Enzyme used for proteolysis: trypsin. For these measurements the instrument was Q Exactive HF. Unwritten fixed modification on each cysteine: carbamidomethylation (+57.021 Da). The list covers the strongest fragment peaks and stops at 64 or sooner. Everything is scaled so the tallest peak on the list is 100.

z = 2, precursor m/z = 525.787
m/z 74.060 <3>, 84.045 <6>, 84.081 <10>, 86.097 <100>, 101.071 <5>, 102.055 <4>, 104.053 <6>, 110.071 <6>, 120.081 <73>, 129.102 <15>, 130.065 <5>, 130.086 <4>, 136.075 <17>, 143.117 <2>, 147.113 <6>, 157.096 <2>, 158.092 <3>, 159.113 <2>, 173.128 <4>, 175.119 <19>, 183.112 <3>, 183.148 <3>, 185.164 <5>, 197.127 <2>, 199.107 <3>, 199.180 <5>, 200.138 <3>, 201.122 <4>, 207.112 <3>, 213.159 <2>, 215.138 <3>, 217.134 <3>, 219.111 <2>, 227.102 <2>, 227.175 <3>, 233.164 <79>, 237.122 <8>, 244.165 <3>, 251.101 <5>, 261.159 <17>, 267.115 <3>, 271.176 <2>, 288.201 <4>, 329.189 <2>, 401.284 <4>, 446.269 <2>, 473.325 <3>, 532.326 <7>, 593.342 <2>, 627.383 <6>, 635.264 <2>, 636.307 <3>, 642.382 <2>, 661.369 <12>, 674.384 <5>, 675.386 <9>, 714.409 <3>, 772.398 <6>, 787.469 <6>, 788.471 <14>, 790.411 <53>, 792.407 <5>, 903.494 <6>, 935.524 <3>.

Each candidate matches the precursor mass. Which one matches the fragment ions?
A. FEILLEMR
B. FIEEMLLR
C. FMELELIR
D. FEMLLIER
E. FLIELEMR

Chosen: B (FIEEMLLR). Matching b and y ions: 3 for A, 8 for B, 4 for C, 2 for D and 4 for E.

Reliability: 0.99
Fragment annotation: 175.119 y1 | 288.201 y2 | 401.284 y3 | 532.326 y4 | 661.369 y5 | 790.411 y6 | 903.494 y7 | 261.159 b2 | 158.092 y1-NH3 | 271.176 y2-NH3 | 772.398 y6-H2O | 233.164 a2 | 199.180 internal LL-CO | 227.175 internal LL | 84.045 immonium E-H2O | 86.097 immonium L/I | 102.055 immonium E | 104.053 immonium M | 120.081 immonium F